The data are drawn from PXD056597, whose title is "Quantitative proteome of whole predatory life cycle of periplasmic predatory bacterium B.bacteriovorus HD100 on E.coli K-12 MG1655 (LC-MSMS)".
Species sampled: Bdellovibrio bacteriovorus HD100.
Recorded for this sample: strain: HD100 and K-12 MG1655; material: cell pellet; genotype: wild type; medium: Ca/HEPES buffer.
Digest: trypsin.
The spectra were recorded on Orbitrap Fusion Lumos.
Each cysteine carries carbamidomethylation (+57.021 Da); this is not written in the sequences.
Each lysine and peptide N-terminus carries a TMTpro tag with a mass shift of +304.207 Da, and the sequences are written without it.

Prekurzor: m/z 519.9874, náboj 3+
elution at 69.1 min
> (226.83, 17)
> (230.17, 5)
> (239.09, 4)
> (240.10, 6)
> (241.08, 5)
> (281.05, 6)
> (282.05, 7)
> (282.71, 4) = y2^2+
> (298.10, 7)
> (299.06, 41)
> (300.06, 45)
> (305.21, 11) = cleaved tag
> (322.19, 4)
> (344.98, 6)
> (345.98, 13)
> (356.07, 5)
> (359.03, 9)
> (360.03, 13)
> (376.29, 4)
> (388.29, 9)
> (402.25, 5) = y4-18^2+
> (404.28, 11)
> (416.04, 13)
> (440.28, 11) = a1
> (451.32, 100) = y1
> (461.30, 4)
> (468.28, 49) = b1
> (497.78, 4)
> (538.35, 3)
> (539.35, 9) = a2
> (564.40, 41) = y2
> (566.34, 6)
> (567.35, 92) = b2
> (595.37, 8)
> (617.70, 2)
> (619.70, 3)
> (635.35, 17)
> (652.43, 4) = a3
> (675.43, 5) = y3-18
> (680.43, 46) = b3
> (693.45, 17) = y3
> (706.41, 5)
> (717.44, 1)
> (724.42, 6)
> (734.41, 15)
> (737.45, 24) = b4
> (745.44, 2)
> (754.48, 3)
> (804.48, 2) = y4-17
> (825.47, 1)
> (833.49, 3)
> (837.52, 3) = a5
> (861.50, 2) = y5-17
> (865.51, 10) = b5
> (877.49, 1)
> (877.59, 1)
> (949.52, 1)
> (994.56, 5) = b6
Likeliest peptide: YVLGQELK - 99%
Modified residues: only the fixed ones
Precursor error: -1.3 ppm
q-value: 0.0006
Source protein: histidine kinase (asgA, Q6MI65)
Residues: 168-175
Organism: Bdellovibrio bacteriovorus
Measured neutral mass: 1556.940 Da
Order not fixed by the main ion series: none